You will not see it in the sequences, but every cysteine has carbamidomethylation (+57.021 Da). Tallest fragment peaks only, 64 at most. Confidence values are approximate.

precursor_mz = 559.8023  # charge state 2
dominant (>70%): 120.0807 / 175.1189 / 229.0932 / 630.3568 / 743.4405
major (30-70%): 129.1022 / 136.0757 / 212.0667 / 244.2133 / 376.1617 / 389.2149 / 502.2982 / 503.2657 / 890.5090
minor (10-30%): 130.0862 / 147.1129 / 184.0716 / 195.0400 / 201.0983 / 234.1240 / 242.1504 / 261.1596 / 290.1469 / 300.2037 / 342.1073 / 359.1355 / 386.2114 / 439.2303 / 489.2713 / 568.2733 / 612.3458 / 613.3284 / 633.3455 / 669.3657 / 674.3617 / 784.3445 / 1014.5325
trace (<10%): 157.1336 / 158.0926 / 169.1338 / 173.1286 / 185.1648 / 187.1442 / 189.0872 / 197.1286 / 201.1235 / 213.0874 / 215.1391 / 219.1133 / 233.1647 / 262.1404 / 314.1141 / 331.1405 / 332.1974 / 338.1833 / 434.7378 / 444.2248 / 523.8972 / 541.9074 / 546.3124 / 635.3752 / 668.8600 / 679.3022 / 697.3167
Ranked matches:
  NNFLQIVDR - secure, 99%
PTMs: none
Explained intensity: 54%
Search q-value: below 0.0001
Protein: CUE domain-containing protein (EHI_006830, C4M0F6)
Position in protein: 206-214
Precursor neutral mass: 1117.590 Da
Stretches of unproven order: none
Assignments:
imm F 120.0807
y1-NH3 158.0926
y1 175.1189
a2 201.0983
b2-NH3 212.0667
b2 229.0932
int(FL-CO) 233.1647
int(LQ) 242.1504
int(FL) 261.1596
y2 290.1469
b3-NH3 359.1355
b3 376.1617
y3 389.2149
y4 502.2982
y5-H2O 612.3458
y5-NH3 613.3284
y5 630.3568
y6 743.4405
y7 890.5090

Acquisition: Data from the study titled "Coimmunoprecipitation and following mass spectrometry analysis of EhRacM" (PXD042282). Taxonomy: Entamoeba histolytica HM-1:IMSS. Sample conditions: strain: HM-1:IMSS; material: trophozoites; genotype: HA-EhRacM overexpression; treatment: DSP crosslinking; medium: BIS medium; extract: anti-HA co-immunoprecipitation eluate. Protease for the digest: trypsin. Mass spectrometer: Orbitrap Fusion Lumos.